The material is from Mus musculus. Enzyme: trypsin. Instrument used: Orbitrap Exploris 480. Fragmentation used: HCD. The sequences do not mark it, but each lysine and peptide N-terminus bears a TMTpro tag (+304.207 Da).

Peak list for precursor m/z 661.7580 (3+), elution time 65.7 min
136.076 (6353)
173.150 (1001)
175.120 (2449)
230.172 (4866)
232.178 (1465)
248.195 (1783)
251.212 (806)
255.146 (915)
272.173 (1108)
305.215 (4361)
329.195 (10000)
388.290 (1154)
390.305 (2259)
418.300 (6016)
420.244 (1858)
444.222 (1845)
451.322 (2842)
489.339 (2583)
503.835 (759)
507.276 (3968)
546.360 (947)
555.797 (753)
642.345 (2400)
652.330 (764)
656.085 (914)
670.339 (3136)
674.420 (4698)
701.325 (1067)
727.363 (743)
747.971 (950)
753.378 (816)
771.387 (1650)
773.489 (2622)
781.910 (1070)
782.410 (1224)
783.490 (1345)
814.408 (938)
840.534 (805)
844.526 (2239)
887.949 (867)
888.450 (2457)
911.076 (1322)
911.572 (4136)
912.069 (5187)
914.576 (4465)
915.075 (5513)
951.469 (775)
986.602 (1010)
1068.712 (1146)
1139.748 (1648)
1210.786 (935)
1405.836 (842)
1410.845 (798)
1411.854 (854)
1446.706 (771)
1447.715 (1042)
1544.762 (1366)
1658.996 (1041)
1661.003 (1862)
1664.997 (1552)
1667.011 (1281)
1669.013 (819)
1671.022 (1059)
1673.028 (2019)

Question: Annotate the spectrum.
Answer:
| m/z | ion |
|---|---|
| 418.300 | b1 |
| 674.420 | b4 |
| 305.215 | intact tag |
| 451.322 | y1 |
| 773.489 | b5 |
| 489.339 | b2 |
| 390.305 | a1 |
| 844.526 | b6 |
| 1139.748 | y5 |
| 783.490 | y10++ |
| 1068.712 | y4 |
| 986.602 | b8 |
| 747.971 | y9++ |
| 546.360 | b3 |
| 1210.786 | y6 |
| 656.085 | parent-NH3+++ |

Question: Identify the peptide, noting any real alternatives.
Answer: IAGQVAAANKK
Chance of being right: 0.99
Competing matches: -

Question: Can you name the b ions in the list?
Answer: b1, b2, b3, b4, b5, b6 and b8.

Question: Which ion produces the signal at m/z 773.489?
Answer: The annotation at m/z 773.489 is b5, which stands for the first 5 residues (IAGQV), charge 1+.

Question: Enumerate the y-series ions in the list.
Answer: y1, y4, y5, y6, y9 and y10.